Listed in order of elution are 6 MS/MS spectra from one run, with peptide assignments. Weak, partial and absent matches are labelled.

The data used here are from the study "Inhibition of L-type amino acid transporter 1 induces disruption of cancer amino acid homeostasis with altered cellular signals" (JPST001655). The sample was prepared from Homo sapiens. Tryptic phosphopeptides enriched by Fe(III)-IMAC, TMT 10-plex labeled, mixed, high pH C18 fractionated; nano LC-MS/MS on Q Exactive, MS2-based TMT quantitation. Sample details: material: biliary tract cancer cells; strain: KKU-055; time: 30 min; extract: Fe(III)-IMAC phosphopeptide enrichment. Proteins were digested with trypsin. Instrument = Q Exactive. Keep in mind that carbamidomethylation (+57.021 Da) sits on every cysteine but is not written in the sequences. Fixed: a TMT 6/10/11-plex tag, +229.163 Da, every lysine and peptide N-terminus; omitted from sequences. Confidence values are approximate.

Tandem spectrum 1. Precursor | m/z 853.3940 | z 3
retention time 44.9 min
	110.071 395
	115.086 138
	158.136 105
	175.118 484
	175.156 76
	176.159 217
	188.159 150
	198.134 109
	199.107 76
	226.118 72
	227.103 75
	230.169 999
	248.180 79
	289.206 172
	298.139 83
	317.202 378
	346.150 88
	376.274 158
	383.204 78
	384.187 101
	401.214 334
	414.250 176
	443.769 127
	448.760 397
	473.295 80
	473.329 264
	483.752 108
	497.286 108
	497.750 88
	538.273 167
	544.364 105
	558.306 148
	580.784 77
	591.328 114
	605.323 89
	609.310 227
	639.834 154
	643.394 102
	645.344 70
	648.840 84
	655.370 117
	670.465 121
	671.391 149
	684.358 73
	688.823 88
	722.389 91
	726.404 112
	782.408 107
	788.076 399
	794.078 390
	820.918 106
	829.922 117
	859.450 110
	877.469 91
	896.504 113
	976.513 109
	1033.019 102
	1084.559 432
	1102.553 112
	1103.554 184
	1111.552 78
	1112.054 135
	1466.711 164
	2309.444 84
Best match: SPSGLRS[Phospho]PSES[Phospho]PQHIAHPER
ID confidence: 0.85
Alternative assignments: SPSGLRS[Phospho]PS[Phospho]ESPQHIAHPER (0.10)
The doubt is over which residue is modified.
What each peak is (top candidate):
	110.071 395 <imm H>
	115.086 138 <?>
	158.136 105 <?>
	175.118 484 <y1>
	175.156 76 <?>
	176.159 217 <?>
	188.159 150 <?>
	198.134 109 <?>
	199.107 76 <int PE-CO>
	226.118 72 <int PQ>
	227.103 75 <int PE>
	230.169 999 <cleaved tag>
	248.180 79 <?>
	289.206 172 <a1>
	298.139 83 <?>
	317.202 378 <b1>
	346.150 88 <?>
	376.274 158 <?>
	383.204 78 <y3-H2O>
	384.187 101 <y3-NH3>
	401.214 334 <y3>
	414.250 176 <b2>
	443.769 127 <?>
	448.760 397 <b7-H3PO4++>
	473.295 80 <a3>
	473.329 264 <?>
	483.752 108 <?>
	497.286 108 <b8-H3PO4++>
	497.750 88 <b7++>
	538.273 167 <y4>
	544.364 105 <?>
	558.306 148 <b4>
	580.784 77 <b9-H2O++>
	591.328 114 <?>
	605.323 89 <b10-H3PO4++>
	609.310 227 <y5>
	639.834 154 <?>
	643.394 102 <a5>
	645.344 70 <?>
	648.840 84 <?>
	655.370 117 <?>
	670.465 121 <?>
	671.391 149 <b5>
	684.358 73 <int PQHIAH>
	688.823 88 <b11-H3PO4++>
	722.389 91 <y6>
	726.404 112 <?>
	782.408 107 <?>
	788.076 399 <?>
	794.078 390 <?>
	820.918 106 <?>
	829.922 117 <?>
	859.450 110 <y7>
	877.469 91 <?>
	896.504 113 <b7-H3PO4>
	976.513 109 <?>
	1033.019 102 <?>
	1084.559 432 <y9>
	1102.553 112 <?>
	1103.554 184 <?>
	1111.552 78 <?>
	1112.054 135 <?>
	1466.711 164 <y13-H3PO4>
	2309.444 84 <?>

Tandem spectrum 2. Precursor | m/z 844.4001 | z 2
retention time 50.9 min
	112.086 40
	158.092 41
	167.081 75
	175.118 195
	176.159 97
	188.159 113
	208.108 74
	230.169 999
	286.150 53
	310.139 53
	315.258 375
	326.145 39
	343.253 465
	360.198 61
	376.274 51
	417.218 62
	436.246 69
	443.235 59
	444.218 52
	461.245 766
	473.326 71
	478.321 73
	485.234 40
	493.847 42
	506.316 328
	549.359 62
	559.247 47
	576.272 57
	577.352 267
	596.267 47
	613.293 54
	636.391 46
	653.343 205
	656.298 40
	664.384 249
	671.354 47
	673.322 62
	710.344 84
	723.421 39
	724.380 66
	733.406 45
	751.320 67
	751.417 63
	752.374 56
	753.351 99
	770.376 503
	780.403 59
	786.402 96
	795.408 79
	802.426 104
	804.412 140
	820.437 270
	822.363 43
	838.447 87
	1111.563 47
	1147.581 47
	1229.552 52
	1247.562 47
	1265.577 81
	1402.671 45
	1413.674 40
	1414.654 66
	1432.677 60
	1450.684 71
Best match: IYASSS[Phospho]PPDTGQR
ID confidence: 0.95
What each peak is:
	112.086 40 <imm R-NH3>
	158.092 41 <y1-NH3>
	167.081 75 <?>
	175.118 195 <y1>
	176.159 97 <?>
	188.159 113 <?>
	208.108 74 <?>
	230.169 999 <cleaved tag>
	286.150 53 <y2-NH3>
	310.139 53 <int PPD>
	315.258 375 <a1>
	326.145 39 <?>
	343.253 465 <b1>
	360.198 61 <y3>
	376.274 51 <?>
	417.218 62 <?>
	436.246 69 <?>
	443.235 59 <y4-H2O>
	444.218 52 <y4-NH3>
	461.245 766 <y4>
	473.326 71 <?>
	478.321 73 <a2>
	485.234 40 <?>
	493.847 42 <?>
	506.316 328 <b2>
	549.359 62 <a3>
	559.247 47 <y5-NH3>
	576.272 57 <y5>
	577.352 267 <b3>
	596.267 47 <int PPDTGQ>
	613.293 54 <?>
	636.391 46 <a4>
	653.343 205 <?>
	656.298 40 <y6-NH3>
	664.384 249 <b4>
	671.354 47 <?>
	673.322 62 <y6>
	710.344 84 <?>
	723.421 39 <a5>
	724.380 66 <?>
	733.406 45 <b5-H2O>
	751.320 67 <?>
	751.417 63 <b5>
	752.374 56 <?>
	753.351 99 <y7-NH3>
	770.376 503 <y7>
	780.403 59 <?>
	786.402 96 <?>
	795.408 79 <precursor-H3PO4++>
	802.426 104 <?>
	804.412 140 <?>
	820.437 270 <b6-H3PO4>
	822.363 43 <?>
	838.447 87 <?>
	1111.563 47 <?>
	1147.581 47 <?>
	1229.552 52 <?>
	1247.562 47 <y12-H3PO4>
	1265.577 81 <?>
	1402.671 45 <?>
	1413.674 40 <?>
	1414.654 66 <?>
	1432.677 60 <?>
	1450.684 71 <?>

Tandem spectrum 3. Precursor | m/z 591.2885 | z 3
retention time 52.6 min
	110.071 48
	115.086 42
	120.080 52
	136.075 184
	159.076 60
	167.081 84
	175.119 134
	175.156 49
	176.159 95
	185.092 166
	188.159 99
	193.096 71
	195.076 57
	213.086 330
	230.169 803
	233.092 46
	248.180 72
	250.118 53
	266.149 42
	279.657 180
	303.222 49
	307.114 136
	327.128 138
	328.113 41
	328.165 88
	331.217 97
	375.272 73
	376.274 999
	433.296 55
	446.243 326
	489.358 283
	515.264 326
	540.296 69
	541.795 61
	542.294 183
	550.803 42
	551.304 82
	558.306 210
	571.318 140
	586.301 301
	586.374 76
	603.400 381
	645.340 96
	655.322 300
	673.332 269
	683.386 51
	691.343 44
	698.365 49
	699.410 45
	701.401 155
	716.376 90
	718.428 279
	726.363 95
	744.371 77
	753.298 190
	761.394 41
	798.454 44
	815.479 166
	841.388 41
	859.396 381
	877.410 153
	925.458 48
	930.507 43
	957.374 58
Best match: TDS[Phospho]ASADPDNLK
ID confidence: 0.95
What each peak is:
	110.071 48 <?>
	115.086 42 <?>
	120.080 52 <?>
	136.075 184 <?>
	159.076 60 <int AS>
	167.081 84 <?>
	175.119 134 <?>
	175.156 49 <?>
	176.159 95 <?>
	185.092 166 <int DP-CO>
	188.159 99 <?>
	193.096 71 <?>
	195.076 57 <?>
	213.086 330 <int DP>
	230.169 803 <cleaved tag>
	233.092 46 <?>
	248.180 72 <?>
	250.118 53 <?>
	266.149 42 <?>
	279.657 180 <?>
	303.222 49 <a1>
	307.114 136 <?>
	327.128 138 <int PDN>
	328.113 41 <int DPD>
	328.165 88 <?>
	331.217 97 <b1>
	375.272 73 <?>
	376.274 999 <y1>
	433.296 55 <?>
	446.243 326 <b2>
	489.358 283 <y2>
	515.264 326 <b3-H3PO4>
	540.296 69 <?>
	541.795 61 <?>
	542.294 183 <?>
	550.803 42 <?>
	551.304 82 <?>
	558.306 210 <?>
	571.318 140 <?>
	586.301 301 <b4-H3PO4>
	586.374 76 <y3-NH3>
	603.400 381 <y3>
	645.340 96 <?>
	655.322 300 <?>
	673.332 269 <b5-H3PO4>
	683.386 51 <?>
	691.343 44 <?>
	698.365 49 <?>
	699.410 45 <?>
	701.401 155 <y4-NH3>
	716.376 90 <?>
	718.428 279 <y4>
	726.363 95 <?>
	744.371 77 <b6-H3PO4>
	753.298 190 <b5-H2O>
	761.394 41 <?>
	798.454 44 <y5-NH3>
	815.479 166 <y5>
	841.388 41 <?>
	859.396 381 <b7-H3PO4>
	877.410 153 <?>
	925.458 48 <?>
	930.507 43 <y6>
	957.374 58 <b7>

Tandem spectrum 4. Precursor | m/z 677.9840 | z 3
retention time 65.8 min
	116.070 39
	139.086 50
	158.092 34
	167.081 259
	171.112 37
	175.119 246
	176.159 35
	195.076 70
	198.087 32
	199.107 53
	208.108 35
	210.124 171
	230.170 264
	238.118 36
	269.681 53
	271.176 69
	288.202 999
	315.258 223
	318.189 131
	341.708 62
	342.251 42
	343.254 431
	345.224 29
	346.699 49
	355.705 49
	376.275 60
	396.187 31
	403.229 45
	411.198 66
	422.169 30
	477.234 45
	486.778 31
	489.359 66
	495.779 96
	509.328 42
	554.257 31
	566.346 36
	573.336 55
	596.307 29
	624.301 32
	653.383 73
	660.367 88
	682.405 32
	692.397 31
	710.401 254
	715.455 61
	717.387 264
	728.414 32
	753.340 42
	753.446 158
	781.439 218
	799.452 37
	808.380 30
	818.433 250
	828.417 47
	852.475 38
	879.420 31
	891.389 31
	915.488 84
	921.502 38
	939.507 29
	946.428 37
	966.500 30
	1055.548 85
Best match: LPS[Phospho]GSGAAS[Phospho]PTGSAVDIR
ID confidence: 0.80
Alternative assignments: LPSGS[Phospho]GAAS[Phospho]PTGSAVDIR (0.20)
The doubt is over which residue is modified.
What each peak is (top candidate):
	116.070 39 <?>
	139.086 50 <?>
	158.092 34 <y1-NH3>
	167.081 259 <?>
	171.112 37 <int AV>
	175.119 246 <y1>
	176.159 35 <?>
	195.076 70 <?>
	198.087 32 <?>
	199.107 53 <int PT>
	208.108 35 <?>
	210.124 171 <?>
	230.170 264 <cleaved tag>
	238.118 36 <?>
	269.681 53 <?>
	271.176 69 <y2-NH3>
	288.202 999 <y2>
	315.258 223 <a1>
	318.189 131 <?>
	341.708 62 <?>
	342.251 42 <?>
	343.254 431 <b1>
	345.224 29 <?>
	346.699 49 <?>
	355.705 49 <?>
	376.275 60 <?>
	396.187 31 <?>
	403.229 45 <y3>
	411.198 66 <?>
	422.169 30 <?>
	477.234 45 <?>
	486.778 31 <?>
	489.359 66 <?>
	495.779 96 <?>
	509.328 42 <b3-H3PO4>
	554.257 31 <?>
	566.346 36 <b4-H3PO4>
	573.336 55 <y5>
	596.307 29 <?>
	624.301 32 <?>
	653.383 73 <b5-H3PO4>
	660.367 88 <y6>
	682.405 32 <?>
	692.397 31 <?>
	710.401 254 <b6-H3PO4>
	715.455 61 <?>
	717.387 264 <y7>
	728.414 32 <?>
	753.340 42 <?>
	753.446 158 <?>
	781.439 218 <b7-H3PO4>
	799.452 37 <?>
	808.380 30 <b6>
	818.433 250 <y8>
	828.417 47 <?>
	852.475 38 <b8-H3PO4>
	879.420 31 <b7>
	891.389 31 <?>
	915.488 84 <y9>
	921.502 38 <?>
	939.507 29 <?>
	946.428 37 <?>
	966.500 30 <?>
	1055.548 85 <y11-H3PO4>

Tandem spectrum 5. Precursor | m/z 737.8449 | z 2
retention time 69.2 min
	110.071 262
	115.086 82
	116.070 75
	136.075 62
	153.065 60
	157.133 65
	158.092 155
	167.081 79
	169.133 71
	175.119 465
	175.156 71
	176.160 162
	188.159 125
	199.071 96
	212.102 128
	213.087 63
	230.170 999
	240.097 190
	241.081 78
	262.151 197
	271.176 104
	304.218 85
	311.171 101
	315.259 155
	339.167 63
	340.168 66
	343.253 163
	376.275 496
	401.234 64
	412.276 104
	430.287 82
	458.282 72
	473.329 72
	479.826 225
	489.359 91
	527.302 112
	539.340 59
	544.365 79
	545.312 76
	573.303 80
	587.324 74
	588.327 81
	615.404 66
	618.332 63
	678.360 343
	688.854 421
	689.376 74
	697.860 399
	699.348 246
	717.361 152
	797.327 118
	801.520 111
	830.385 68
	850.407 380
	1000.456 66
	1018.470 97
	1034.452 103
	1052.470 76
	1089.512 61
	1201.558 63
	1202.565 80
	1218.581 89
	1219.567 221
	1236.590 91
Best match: LS[Phospho]DGDMTSALR
ID confidence: 0.99
What each peak is:
	110.071 262 <?>
	115.086 82 <?>
	116.070 75 <?>
	136.075 62 <?>
	153.065 60 <?>
	157.133 65 <?>
	158.092 155 <y1-NH3>
	167.081 79 <?>
	169.133 71 <?>
	175.119 465 <y1>
	175.156 71 <?>
	176.160 162 <?>
	188.159 125 <?>
	199.071 96 <?>
	212.102 128 <?>
	213.087 63 <?>
	230.170 999 <cleaved tag>
	240.097 190 <?>
	241.081 78 <?>
	262.151 197 <?>
	271.176 104 <y2-NH3>
	304.218 85 <?>
	311.171 101 <?>
	315.259 155 <a1>
	339.167 63 <?>
	340.168 66 <?>
	343.253 163 <b1>
	376.275 496 <?>
	401.234 64 <?>
	412.276 104 <b2-H3PO4>
	430.287 82 <?>
	458.282 72 <?>
	473.329 72 <?>
	479.826 225 <?>
	489.359 91 <?>
	527.302 112 <b3-H3PO4>
	539.340 59 <?>
	544.365 79 <?>
	545.312 76 <?>
	573.303 80 <?>
	587.324 74 <?>
	588.327 81 <?>
	615.404 66 <?>
	618.332 63 <?>
	678.360 343 <y6>
	688.854 421 <precursor-H3PO4++>
	689.376 74 <?>
	697.860 399 <?>
	699.348 246 <b5-H3PO4>
	717.361 152 <?>
	797.327 118 <b5>
	801.520 111 <?>
	830.385 68 <b6-H3PO4>
	850.407 380 <y8>
	1000.456 66 <?>
	1018.470 97 <b8-H3PO4>
	1034.452 103 <y10-H3PO4>
	1052.470 76 <?>
	1089.512 61 <b9-H3PO4>
	1201.558 63 <?>
	1202.565 80 <?>
	1218.581 89 <?>
	1219.567 221 <?>
	1236.590 91 <?>

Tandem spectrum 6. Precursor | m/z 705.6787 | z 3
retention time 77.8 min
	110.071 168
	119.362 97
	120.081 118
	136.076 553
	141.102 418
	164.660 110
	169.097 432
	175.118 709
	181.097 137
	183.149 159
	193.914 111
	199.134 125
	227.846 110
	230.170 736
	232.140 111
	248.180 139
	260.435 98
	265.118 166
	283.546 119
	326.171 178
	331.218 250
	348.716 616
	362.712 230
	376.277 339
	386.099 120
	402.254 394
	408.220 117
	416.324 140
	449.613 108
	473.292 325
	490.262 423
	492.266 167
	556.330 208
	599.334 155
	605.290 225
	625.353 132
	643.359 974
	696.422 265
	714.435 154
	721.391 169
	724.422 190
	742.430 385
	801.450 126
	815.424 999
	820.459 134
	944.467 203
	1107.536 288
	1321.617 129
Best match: TAAT[Phospho]SVPAYEPLDSLDR
ID confidence: 0.55
Alternative assignments: TAATS[Phospho]VPAYEPLDSLDR (0.45)
The doubt is over which residue is modified.
What each peak is (top candidate):
	110.071 168 <?>
	119.362 97 <?>
	120.081 118 <?>
	136.076 553 <imm Y>
	141.102 418 <int PA-CO>
	164.660 110 <?>
	169.097 432 <int PA>
	175.118 709 <y1>
	181.097 137 <?>
	183.149 159 <?>
	193.914 111 <?>
	199.134 125 <?>
	227.846 110 <?>
	230.170 736 <cleaved tag>
	232.140 111 <?>
	248.180 139 <?>
	260.435 98 <?>
	265.118 166 <?>
	283.546 119 <?>
	326.171 178 <int PLD>
	331.218 250 <b1>
	348.716 616 <?>
	362.712 230 <?>
	376.277 339 <?>
	386.099 120 <?>
	402.254 394 <b2>
	408.220 117 <y7++>
	416.324 140 <?>
	449.613 108 <?>
	473.292 325 <b3>
	490.262 423 <y4>
	492.266 167 <?>
	556.330 208 <b4-H3PO4>
	599.334 155 <?>
	605.290 225 <y5>
	625.353 132 <?>
	643.359 974 <b5-H3PO4>
	696.422 265 <?>
	714.435 154 <?>
	721.391 169 <?>
	724.422 190 <?>
	742.430 385 <b6-H3PO4>
	801.450 126 <?>
	815.424 999 <y7>
	820.459 134 <?>
	944.467 203 <y8>
	1107.536 288 <y9>
	1321.617 129 <?>